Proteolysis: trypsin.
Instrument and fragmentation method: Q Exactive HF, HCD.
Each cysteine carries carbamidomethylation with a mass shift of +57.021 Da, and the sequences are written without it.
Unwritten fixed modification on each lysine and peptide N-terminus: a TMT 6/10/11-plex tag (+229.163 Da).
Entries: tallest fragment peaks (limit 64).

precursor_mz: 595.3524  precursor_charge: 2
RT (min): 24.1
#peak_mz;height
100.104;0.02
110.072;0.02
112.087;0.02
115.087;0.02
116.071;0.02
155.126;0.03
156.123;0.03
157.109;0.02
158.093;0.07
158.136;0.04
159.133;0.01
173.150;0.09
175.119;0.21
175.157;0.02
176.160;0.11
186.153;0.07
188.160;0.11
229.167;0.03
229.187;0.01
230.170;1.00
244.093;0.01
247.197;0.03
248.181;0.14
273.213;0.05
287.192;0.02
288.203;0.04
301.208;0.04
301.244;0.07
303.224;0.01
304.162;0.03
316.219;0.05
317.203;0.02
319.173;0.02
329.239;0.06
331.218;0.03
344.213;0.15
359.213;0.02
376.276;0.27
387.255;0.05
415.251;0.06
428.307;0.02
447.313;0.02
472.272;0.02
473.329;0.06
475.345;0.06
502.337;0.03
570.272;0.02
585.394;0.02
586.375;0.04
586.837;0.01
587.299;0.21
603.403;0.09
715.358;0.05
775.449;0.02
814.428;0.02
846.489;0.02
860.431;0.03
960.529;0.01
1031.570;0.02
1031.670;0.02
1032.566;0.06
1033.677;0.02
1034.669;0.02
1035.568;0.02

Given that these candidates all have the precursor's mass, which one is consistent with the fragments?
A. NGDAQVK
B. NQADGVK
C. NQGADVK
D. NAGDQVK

D
Tally of matched b and y ions: 8 for A, 7 for B, 7 for C and 11 for D.

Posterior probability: 0.99
Fragment annotation:
* 230.170 = whole tag
* 244.093 = int(AGD)
* 316.219 = a1
* 344.213 = b1
* 376.276 = y1
* 387.255 = a2
* 415.251 = b2
* 472.272 = b3
* 475.345 = y2
* 570.272 = b4-NH3
* 585.394 = y3-H2O
* 586.375 = y3-NH3
* 586.837 = p-NH3²⁺
* 587.299 = b4
* 603.403 = y3
* 715.358 = b5
* 775.449 = y5
* 814.428 = b6
* 846.489 = y6